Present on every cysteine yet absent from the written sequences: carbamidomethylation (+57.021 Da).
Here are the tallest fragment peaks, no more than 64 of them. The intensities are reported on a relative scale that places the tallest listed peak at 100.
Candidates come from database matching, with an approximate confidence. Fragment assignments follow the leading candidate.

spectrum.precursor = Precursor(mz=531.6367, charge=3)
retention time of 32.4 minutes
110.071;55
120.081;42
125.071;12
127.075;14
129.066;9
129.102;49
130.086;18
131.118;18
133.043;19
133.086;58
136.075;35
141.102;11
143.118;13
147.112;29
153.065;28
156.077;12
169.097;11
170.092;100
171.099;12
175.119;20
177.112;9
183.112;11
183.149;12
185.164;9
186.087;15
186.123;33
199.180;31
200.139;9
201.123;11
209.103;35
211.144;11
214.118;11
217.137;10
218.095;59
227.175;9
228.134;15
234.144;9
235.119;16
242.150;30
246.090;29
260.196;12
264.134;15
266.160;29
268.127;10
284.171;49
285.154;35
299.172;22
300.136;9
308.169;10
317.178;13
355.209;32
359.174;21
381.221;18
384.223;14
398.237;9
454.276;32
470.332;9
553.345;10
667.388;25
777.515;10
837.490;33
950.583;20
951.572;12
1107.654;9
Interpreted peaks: 110.071 (imm(H)), 129.102 (y1-H2O), 130.086 (y1-NH3), 147.112 (y1), 218.095 (a2), 246.090 (b2), 266.160 (y2-H2O), 284.171 (y2), 285.154 (int(QGV)), 299.172 (int(LQG)), 308.169 (int(VAH)), 355.209 (y3), 359.174 (b3), 384.223 (int(GLNV)), 398.237 (int(LQGV)), 454.276 (y4), 553.345 (y5), 667.388 (y6), 837.490 (y8), 950.583 (y9)
Assignment: NMLQGVIGLNVVAHK, firm, 99%
Calculated monoisotopic mass: 1591.8868 Da | Mass error: +0.9 ppm | Matched intensity: 42% | Organism: Plasmodium falciparum

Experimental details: Origin (species): Plasmodium falciparum 3D7. The sample: genotype: episomal PfRbx1-myc expression; treatment: Myc-Trap immunoprecipitation; extract: anti-Myc immunoprecipitate eluate. Proteins were subjected to digestion with trypsin. Acquisition details: instrument Q Exactive HF, fragmentation HCD.